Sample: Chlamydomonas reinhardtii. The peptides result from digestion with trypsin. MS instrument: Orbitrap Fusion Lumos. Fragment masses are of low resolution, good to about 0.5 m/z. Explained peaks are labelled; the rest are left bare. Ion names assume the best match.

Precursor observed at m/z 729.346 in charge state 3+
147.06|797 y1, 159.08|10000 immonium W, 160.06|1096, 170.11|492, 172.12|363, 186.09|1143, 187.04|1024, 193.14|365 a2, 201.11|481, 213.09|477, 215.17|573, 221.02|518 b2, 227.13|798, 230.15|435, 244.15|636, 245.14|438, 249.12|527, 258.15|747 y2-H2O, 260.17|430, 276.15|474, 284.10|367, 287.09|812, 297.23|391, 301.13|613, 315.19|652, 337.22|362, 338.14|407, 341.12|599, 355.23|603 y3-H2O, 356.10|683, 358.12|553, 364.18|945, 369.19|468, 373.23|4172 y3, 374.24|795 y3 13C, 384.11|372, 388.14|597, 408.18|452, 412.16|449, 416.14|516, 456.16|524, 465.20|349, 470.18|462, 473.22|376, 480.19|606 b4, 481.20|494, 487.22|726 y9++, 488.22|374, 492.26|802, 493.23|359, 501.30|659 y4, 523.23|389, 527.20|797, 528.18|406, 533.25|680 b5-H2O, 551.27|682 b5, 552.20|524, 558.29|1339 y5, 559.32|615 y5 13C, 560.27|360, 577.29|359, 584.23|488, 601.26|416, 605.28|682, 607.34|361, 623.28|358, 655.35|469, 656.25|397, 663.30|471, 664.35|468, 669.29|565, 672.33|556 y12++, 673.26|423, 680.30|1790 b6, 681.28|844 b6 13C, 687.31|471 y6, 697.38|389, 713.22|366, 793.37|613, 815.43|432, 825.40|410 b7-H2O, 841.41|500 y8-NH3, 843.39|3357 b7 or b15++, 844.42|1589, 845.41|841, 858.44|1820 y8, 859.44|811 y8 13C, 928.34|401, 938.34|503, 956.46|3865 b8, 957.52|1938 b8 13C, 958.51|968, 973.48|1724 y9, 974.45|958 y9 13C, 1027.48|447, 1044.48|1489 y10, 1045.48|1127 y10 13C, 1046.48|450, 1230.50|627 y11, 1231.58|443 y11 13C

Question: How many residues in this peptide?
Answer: It has 19 residues.

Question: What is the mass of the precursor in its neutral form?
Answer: The m/z less the proton mass (1.00728), all multiplied by 3, is 2185.016 Da.

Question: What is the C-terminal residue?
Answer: Residue: lysine (K).

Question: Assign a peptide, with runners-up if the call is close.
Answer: YGMKAEYIWADGNEGKPEK
Chance of being right: 99%